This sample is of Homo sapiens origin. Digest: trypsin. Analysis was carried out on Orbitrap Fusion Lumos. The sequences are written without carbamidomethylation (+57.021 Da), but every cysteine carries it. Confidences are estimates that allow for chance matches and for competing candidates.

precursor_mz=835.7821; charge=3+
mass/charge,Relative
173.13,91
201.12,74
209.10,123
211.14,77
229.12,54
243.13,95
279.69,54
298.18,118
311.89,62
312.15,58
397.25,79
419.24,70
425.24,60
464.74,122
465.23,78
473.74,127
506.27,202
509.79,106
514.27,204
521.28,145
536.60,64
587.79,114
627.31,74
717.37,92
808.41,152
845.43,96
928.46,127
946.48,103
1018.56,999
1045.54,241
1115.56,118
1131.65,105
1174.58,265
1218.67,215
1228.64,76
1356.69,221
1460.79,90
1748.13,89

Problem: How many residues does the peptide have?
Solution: The peptide is 24 residues long.

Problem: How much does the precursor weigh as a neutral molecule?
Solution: 2504.324 Da, the result of (m/z minus 1.00728) times 3.

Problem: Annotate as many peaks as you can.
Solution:
521.28  y5
808.41  y8
1018.56  y10
509.79  y10^2
1131.65  y11
1218.67  y12
1460.79  y14
209.10  b2
419.24  b4
506.27  b5
717.37  b7
845.43  b8
946.48  b9
473.74  b9^2
1045.54  b10
1174.58  b11
587.79  b11^2
928.46  b9-18
464.74  b9-18^2
465.23  b9-17^2
514.27  b10-18^2
1356.69  b13-18
173.13  internal LS-28
201.12  internal LS
211.14  internal PL
229.12  internal VE
243.13  internal EI
298.18  internal PLS

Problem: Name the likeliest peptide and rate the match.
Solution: HAPLSPNQTVEISLPLSTVGSVMK (confidence 99%)